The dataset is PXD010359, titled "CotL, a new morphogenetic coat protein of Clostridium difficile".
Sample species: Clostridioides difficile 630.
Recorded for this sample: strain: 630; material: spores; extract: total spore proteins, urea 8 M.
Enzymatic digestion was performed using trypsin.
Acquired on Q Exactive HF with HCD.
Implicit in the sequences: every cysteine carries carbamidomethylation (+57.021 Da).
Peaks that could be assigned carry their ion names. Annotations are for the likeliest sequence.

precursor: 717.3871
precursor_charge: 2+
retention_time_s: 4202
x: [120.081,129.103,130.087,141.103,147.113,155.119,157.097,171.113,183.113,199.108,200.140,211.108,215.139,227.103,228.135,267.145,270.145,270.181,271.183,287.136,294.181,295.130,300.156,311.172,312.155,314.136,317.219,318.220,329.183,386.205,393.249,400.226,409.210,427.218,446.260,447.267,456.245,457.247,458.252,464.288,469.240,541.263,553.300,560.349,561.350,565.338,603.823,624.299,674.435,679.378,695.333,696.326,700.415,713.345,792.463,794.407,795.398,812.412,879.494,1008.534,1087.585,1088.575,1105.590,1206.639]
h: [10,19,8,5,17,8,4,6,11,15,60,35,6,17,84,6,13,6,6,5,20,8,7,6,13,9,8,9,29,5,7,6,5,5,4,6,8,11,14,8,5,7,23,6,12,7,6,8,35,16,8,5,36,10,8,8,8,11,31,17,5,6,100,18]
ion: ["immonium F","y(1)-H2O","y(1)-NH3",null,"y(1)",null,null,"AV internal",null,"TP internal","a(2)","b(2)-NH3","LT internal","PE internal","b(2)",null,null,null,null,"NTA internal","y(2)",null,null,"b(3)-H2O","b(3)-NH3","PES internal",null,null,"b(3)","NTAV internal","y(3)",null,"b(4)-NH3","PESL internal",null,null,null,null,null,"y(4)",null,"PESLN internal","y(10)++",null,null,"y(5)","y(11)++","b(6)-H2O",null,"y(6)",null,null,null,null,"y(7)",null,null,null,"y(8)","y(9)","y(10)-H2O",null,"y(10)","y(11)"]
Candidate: NLTPESLNTAVFK
Match confidence: secure
Alternatives: none found
PTMs: none
Calculated monoisotopic mass: 1432.7562 Da
Matched intensity: 69%
Species: Clostridioides difficile
Observed mass: 1432.760 Da
Order not fixed by the main ion series: N1-L2